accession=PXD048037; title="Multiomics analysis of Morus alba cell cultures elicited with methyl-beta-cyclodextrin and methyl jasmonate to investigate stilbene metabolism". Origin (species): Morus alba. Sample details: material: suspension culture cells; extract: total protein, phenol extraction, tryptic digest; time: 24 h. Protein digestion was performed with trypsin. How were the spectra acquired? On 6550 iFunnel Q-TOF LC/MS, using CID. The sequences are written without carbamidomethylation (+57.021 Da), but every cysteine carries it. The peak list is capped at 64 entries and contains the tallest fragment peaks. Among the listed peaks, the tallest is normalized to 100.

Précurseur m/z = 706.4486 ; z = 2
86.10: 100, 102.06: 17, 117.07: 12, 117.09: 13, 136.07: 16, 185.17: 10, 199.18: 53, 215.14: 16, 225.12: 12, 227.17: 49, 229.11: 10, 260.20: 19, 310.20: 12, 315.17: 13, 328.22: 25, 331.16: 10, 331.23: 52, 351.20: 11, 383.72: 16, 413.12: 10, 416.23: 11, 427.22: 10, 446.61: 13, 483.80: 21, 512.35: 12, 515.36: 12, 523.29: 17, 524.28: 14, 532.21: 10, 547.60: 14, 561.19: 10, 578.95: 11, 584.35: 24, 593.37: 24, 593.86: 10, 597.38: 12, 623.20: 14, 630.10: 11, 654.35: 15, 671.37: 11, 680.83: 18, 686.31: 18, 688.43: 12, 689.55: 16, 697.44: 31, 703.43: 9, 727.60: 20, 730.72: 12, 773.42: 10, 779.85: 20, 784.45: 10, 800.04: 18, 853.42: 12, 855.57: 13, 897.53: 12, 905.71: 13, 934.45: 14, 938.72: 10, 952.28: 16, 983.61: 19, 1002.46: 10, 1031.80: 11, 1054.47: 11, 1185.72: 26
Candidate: LLTTQNLIALALK 99%
Formula: C65H118N16O18; Monoisotopic mass: 1410.8810 Da; Intensity explained: 49%; Cleavages seen: 9 of 12; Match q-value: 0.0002; Protein match: Protein EXORDIUM-like 2 (L484_012733, W9RFX2); Precursor neutral mass: 1410.883 Da; Residues whose order the peaks leave open: A9-L10, L12-K13
Interpreted peaks:
- immonium L/I, 86.10
- a2, 199.18
- y3, 331.23
- b2, 227.17
- precursor-H2O 2+, 697.44
- y11, 1185.72
- b3, 328.22
- y11 2+, 593.37
- y11-H2O 2+, 584.35
- y9-NH3 2+, 483.80
- y2, 260.20
- y9, 983.61
- int LT, 215.14
- b6-NH3, 654.35
- y8, 855.57
- y5, 515.36
- b8, 897.53
- b6, 671.37
- int TTQ, 331.16
- b7, 784.45